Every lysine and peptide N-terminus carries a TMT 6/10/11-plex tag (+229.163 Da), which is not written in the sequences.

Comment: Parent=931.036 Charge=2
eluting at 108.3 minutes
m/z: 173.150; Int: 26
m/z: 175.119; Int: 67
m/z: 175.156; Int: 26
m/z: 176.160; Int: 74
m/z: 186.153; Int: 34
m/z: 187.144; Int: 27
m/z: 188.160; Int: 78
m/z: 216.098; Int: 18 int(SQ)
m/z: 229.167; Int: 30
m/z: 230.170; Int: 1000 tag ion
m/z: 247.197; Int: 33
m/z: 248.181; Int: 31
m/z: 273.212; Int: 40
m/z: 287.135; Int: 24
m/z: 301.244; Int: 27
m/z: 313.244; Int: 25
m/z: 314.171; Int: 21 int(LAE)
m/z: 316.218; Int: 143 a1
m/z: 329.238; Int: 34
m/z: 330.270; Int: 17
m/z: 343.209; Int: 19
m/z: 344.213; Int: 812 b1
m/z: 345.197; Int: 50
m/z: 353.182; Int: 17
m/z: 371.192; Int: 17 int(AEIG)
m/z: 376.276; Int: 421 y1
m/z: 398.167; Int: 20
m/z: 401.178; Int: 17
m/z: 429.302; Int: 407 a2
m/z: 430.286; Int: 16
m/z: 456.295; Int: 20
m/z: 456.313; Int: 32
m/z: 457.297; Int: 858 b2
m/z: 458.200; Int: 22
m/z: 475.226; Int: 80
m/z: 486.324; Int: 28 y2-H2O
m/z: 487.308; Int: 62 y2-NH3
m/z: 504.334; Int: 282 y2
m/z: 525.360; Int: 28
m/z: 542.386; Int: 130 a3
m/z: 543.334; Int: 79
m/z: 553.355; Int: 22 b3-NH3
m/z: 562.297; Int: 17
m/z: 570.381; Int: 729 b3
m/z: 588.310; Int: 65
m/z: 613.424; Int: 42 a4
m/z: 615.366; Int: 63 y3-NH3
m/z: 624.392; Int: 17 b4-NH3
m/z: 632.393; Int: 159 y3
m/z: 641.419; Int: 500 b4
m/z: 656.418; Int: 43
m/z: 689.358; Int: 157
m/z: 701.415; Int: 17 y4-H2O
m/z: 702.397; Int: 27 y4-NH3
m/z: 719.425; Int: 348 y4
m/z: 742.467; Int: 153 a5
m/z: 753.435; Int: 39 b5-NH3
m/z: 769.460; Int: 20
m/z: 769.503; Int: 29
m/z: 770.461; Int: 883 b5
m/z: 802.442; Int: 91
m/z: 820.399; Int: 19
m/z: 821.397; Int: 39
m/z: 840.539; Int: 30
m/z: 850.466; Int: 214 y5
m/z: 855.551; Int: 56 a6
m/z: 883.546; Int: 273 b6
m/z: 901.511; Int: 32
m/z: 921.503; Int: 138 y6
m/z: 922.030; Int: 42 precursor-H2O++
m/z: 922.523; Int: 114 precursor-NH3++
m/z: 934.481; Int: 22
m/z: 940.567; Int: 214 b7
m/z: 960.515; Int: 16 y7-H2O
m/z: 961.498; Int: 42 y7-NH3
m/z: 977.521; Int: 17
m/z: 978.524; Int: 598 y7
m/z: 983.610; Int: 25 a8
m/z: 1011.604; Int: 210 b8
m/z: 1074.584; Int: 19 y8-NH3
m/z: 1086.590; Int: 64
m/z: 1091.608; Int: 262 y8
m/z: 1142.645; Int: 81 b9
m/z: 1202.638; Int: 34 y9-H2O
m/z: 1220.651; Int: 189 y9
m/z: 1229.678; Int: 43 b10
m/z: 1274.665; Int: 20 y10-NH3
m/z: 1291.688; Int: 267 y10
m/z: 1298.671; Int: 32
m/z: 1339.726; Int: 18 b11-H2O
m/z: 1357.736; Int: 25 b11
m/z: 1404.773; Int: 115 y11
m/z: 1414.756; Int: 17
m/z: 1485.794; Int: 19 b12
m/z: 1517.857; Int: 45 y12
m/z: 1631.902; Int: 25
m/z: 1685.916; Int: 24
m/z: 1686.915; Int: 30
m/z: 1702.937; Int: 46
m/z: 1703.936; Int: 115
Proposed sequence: NLLAEIGAMSQQK
Assignment confidence: high, 99%
Lower-ranked matches: none close
Elemental formula: C75[13C]8H143N19[15N]2O24S; Monoisotopic mass: 1860.0545 Da; Intensity explained: 84%; Backbone bonds with an ion: 12 of 12; Protein's organism: Drosophila melanogaster

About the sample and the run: The sample was taken from Drosophila melanogaster. Conditions of this sample: run type: fraction series; strain: w1118; material: thorax (skeletal muscle), male; mixed conditions: age 1 week and 8 weeks; fraction: 11. The enzyme used for digestion was trypsin. Mass spectrometer Orbitrap Fusion, fragmentation HCD.